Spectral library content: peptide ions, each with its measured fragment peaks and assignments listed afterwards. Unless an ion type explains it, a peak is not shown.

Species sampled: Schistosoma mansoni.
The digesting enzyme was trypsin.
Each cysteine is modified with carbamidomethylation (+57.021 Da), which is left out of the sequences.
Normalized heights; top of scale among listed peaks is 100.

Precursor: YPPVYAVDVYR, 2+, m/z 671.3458
1. [136.076, 31] (Imm-Y)
2. [169.134, 9] (internal PV-CO)
3. [175.119, 6] (y1)
4. [197.128, 6] (internal PV)
5. [233.128, 20] (a2)
6. [261.123, 5] (b2)
7. [294.181, 4] (internal PPV)
8. [321.156, 2] (y2-NH3)
9. [358.175, 1] (b3)
10. [360.192, 3] (internal PVY)
11. [431.230, 3] (internal PVYA)
12. [437.251, 12] (y3)
13. [449.204, 2] (internal YAVD)
14. [457.245, 2] (b4)
15. [552.279, 3] (y4)
16. [645.323, 1] (internal PVYAVD)
17. [651.346, 6] (y5)
18. [722.384, 11] (y6)
19. [885.446, 32] (y7)
20. [984.513, 12] (y8)
21. [1064.539, 1] (y9-NH3)
22. [1081.567, 100] (y9)
23. [1178.620, 6] (y10)
How sure: almost certain, 99%

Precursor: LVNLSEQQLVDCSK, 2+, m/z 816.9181
1. [129.103, 13] (y1-H2O)
2. [130.086, 6] (y1-NH3)
3. [147.113, 13] (y1)
4. [185.165, 66] (a2)
5. [200.139, 31] (internal NL-CO)
6. [213.160, 47] (b2)
7. [214.118, 9] (internal VN)
8. [217.082, 4] (internal SE)
9. [228.134, 19] (internal NL)
10. [234.144, 13] (y2)
11. [242.150, 5] (internal QL)
12. [297.156, 6] (internal NLS-H2O)
13. [315.166, 6] (internal NLS)
14. [327.202, 75] (b3)
15. [341.219, 5] (internal QLV)
16. [394.175, 37] (y3)
17. [509.203, 60] (y4)
18. [608.270, 39] (y5)
19. [721.355, 40] (y6)
20. [832.384, 19] (y7-NH3)
21. [849.414, 13] (y7)
22. [960.444, 30] (y8-NH3)
23. [977.470, 14] (y8)
24. [1088.498, 7] (y9-H2O)
25. [1106.515, 39] (y9)
26. [1175.533, 3] (y10-H2O)
27. [1176.526, 7] (y10-NH3)
28. [1193.548, 100] (y10)
29. [1306.631, 23] (y11)
30. [1403.650, 5] (y12-NH3)
31. [1420.673, 37] (y12)
How sure: almost certain, 99%

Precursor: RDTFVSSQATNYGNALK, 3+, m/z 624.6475
1. [129.103, 14] (y1-H2O)
2. [130.086, 12] (y1-NH3)
3. [136.076, 8] (Imm-Y)
4. [147.076, 3] (internal SS-CO)
5. [147.113, 17] (y1)
6. [157.061, 5] (internal SS-H2O)
7. [173.092, 5] (internal AT)
8. [175.071, 5] (internal SS)
9. [198.088, 6] (internal SQ-H2O)
10. [216.098, 15] (internal SQ)
11. [243.109, 9] (internal GNA)
12. [260.197, 8] (y2)
13. [272.136, 3] (b2)
14. [331.235, 3] (y3)
15. [335.136, 5] (internal NYG)
16. [344.675, 5] (b6-H2O^2+)
17. [353.679, 5] (b6^2+)
18. [373.184, 7] (b3)
19. [445.278, 7] (y4)
20. [492.255, 13] (a4)
21. [502.298, 43] (y5)
22. [520.252, 86] (b4)
23. [591.325, 36] (a5)
24. [619.320, 100] (b5)
25. [665.362, 34] (y6)
26. [678.359, 10] (a6)
27. [688.343, 31] (b6-H2O)
28. [706.354, 45] (b6)
29. [762.382, 5] (y7-NH3)
30. [765.389, 13] (a7)
31. [775.375, 26] (b7-H2O)
32. [779.405, 34] (y7)
33. [793.385, 27] (b7)
34. [880.455, 47] (y8)
35. [893.445, 14] (a8)
36. [921.443, 37] (b8)
37. [933.480, 9] (y9-H2O)
38. [934.464, 17] (y9-NH3)
39. [951.492, 35] (y9)
40. [964.487, 10] (a9)
41. [992.478, 6] (b9)
42. [1062.525, 4] (y10-NH3)
How sure: almost certain, 99%

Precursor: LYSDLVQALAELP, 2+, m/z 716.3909
1. [101.071, 2] (Imm-Q)
2. [102.055, 7] (Imm-E)
3. [116.071, 100] (y1)
4. [136.076, 16] (Imm-Y)
5. [157.134, 2] (internal AL-CO)
6. [173.092, 2] (internal AE-CO)
7. [185.129, 4] (internal AL)
8. [200.103, 2] (internal QA)
9. [201.087, 13] (internal AE)
10. [215.139, 2] (internal EL-CO)
11. [228.135, 2] (internal VQ)
12. [229.155, 13] (y2)
13. [243.135, 2] (internal EL)
14. [249.160, 16] (a2)
15. [256.166, 2] (internal ALA)
16. [277.155, 5] (b2)
17. [296.159, 2] (internal LAE-H2O)
18. [299.171, 2] (internal VQA)
19. [313.188, 6] (internal QAL)
20. [314.172, 7] (internal LAE)
21. [316.151, 7] (internal SDL)
22. [366.131, 3] (internal YSD)
23. [384.225, 3] (internal QALA)
24. [415.220, 3] (internal SDLV)
25. [461.204, 2] (b4-H2O)
26. [479.216, 6] (b4)
27. [564.305, 3] (a5)
28. [574.290, 2] (b5-H2O)
29. [592.299, 6] (b5)
30. [673.357, 5] (b6-H2O)
31. [691.368, 9] (b6)
32. [819.427, 3] (b7)
33. [872.456, 7] (b8-H2O)
34. [890.462, 36] (b8)
35. [1003.550, 6] (b9)
How sure: almost certain, 99%

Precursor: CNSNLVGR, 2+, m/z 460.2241
1. [72.081, 39] (Imm-V)
2. [86.097, 37] (Imm-L/I)
3. [87.056, 6] (Imm-N)
4. [112.087, 4] (Imm-R-NH3)
5. [133.043, 47] (a1)
6. [158.092, 6] (y1-NH3)
7. [175.118, 24] (y1)
8. [184.072, 9] (internal NS-H2O)
9. [202.082, 5] (internal NS)
10. [215.115, 4] (y2-NH3)
11. [232.141, 49] (y2)
12. [258.055, 19] (b2-NH3)
13. [275.081, 22] (b2)
14. [315.167, 4] (internal SNL)
15. [331.208, 43] (y3)
16. [345.086, 4] (b3-NH3)
17. [444.292, 34] (y4)
18. [558.336, 32] (y5)
19. [645.366, 100] (y6)
20. [742.383, 10] (y7-NH3)
21. [759.413, 17] (y7)
How sure: almost certain, 99%

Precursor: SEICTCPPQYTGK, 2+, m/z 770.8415
1. [129.102, 6] (y1-H2O)
2. [130.087, 1] (y1-NH3)
3. [133.043, 7] (Imm-C(cam))
4. [136.076, 2] (Imm-Y)
5. [147.113, 2] (y1)
6. [189.087, 10] (a2)
7. [204.135, 6] (y2)
8. [217.082, 28] (b2)
9. [226.119, 3] (internal PQ)
10. [234.091, 1] (internal CT-CO)
11. [244.076, 2] (internal CT-H2O)
12. [262.086, 4] (internal CT)
13. [274.122, 3] (internal IC)
14. [305.181, 5] (y3)
15. [323.173, 4] (internal PPQ)
16. [330.166, 9] (b3)
17. [375.171, 1] (internal ICT)
18. [404.106, 1] (internal CTC-H2O)
19. [422.118, 2] (internal CTC)
20. [468.247, 8] (y4)
21. [486.236, 5] (internal PPQY)
22. [573.238, 1] (b5-H2O)
23. [579.279, 2] (y5-NH3)
24. [587.285, 2] (internal PPQYT)
25. [596.305, 2] (y5)
26. [693.358, 16] (y6)
27. [790.409, 100] (y7)
28. [932.429, 1] (y8-H2O)
29. [933.420, 3] (y8-NH3)
30. [950.438, 16] (y8)
31. [1051.491, 16] (y9)
32. [1194.491, 1] (y10-NH3)
33. [1211.516, 12] (y10)
How sure: almost certain, 99%